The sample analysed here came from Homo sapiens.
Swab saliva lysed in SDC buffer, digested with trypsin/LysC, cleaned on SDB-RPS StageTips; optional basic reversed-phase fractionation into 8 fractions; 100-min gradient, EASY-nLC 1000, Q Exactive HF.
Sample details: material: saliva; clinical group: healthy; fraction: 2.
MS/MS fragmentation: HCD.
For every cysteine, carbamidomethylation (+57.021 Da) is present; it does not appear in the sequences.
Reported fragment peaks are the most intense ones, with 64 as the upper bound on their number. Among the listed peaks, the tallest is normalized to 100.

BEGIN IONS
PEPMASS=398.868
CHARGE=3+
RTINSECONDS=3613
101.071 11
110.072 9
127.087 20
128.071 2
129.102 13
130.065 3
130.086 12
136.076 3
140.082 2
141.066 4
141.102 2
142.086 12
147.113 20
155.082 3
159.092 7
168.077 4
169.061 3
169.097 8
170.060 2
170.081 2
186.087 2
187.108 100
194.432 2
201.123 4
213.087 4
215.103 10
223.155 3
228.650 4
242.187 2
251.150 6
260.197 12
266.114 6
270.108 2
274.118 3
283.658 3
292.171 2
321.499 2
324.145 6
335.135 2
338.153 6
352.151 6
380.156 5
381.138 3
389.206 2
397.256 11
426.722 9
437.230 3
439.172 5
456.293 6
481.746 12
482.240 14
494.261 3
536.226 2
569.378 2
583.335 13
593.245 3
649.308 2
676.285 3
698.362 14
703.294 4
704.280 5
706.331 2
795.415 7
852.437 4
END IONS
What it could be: {"DVQGPDWHLK": "99%"}
Matched intensity: 74%
Precursor neutral mass: 1193.582 Da
Interpreted peaks: 101.071 immonium Q, 110.072 immonium H, 127.087 int GP-28, 129.102 y1-18, 130.086 y1-17, 147.113 y1, 155.082 int GP, 159.092 immonium W, 186.087 int QG, 187.108 a2, 213.087 int PD, 215.103 b2, 223.155 int HL-28, 242.187 y2-18, 251.150 int HL, 260.197 y2, 270.108 int GPD, 283.658 y4-17^2, 292.171 y4^2, 324.145 int WH, 389.206 y6-18^2, 397.256 y3, 426.722 y7^2, 437.230 int WHL, 439.172 int DWH, 481.746 y8-18^2, 482.240 y8-17^2, 536.226 int PDWH, 583.335 y4, 649.308 int PDWHL, 698.362 y5, 795.415 y6, 852.437 y7